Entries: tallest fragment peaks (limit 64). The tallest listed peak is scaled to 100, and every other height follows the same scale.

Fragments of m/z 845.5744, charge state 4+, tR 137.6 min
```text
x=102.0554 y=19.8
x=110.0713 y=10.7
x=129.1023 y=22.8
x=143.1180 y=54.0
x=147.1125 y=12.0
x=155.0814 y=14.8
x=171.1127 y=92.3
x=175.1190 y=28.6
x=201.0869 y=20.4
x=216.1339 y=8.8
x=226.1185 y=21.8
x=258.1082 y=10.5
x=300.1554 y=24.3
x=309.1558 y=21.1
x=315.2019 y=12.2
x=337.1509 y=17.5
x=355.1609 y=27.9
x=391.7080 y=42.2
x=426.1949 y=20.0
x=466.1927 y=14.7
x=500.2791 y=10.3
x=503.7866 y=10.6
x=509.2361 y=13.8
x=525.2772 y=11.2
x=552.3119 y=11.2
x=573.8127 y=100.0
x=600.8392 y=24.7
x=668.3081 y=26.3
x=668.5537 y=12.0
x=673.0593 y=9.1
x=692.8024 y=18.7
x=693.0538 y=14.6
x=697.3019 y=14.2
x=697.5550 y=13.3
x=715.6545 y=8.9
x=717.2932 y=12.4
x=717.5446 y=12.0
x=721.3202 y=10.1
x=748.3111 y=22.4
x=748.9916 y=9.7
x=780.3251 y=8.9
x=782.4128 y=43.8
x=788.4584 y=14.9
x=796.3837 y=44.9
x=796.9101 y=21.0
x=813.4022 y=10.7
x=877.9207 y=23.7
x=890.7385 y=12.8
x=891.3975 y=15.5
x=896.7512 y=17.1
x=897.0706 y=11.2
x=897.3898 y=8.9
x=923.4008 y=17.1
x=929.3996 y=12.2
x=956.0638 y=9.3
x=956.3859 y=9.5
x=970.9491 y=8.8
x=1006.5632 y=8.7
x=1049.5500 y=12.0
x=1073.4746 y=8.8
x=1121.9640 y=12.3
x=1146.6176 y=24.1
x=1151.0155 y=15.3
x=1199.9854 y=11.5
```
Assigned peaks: {"175.1190": "y1", "782.4128": "y6", "391.7080": "y6^2+", "1146.6176": "y10", "573.8127": "y10^2+", "171.1127": "b2", "300.1554": "b3", "813.4022": "y15-H3PO4^2+", "877.9207": "y16-H3PO4^2+", "970.9491": "y18-H3PO4^2+", "143.1180": "a2", "226.1185": "PGA internal", "258.1082": "GAE internal", "355.1609": "AEPG internal", "426.1949": "PGAEA internal", "102.0554": "immonium E", "110.0713": "immonium H"}
Likeliest peptide: VAEPGAEAT[+79.9663]S[+79.9663]S[+79.9663]TGEES[+79.9663]GSEHPPAVPMHNKR (prob. 15%); VAEPGAEATS[+79.9663]S[+79.9663]T[+79.9663]GEES[+79.9663]GSEHPPAVPMHNKR (prob. 15%); VAEPGAEAT[+79.9663]S[+79.9663]S[+79.9663]TGEESGS[+79.9663]EHPPAVPMHNKR (prob. 15%); VAEPGAEATS[+79.9663]S[+79.9663]T[+79.9663]GEESGS[+79.9663]EHPPAVPMHNKR (prob. 10%)
The peaks do not settle the modification site.

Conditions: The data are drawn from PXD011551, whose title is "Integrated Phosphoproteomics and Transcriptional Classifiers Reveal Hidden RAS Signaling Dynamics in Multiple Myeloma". The biological source of the sample is Homo sapiens. Cells lysed in guanidine HCl, trypsin digested, desalted on C18, phosphopeptides enriched by Fe3+-IMAC; nanoLC 3.5 h gradient on C18, Q Exactive Plus, data-dependent HCD, label-free. Recorded for this sample: health: multiple myeloma; strain: AMO-1; extract: phosphopeptide enrichment (Fe3+-IMAC). The protein sample was treated with trypsin for digestion. How were the spectra acquired? On Q Exactive Plus, using HCD.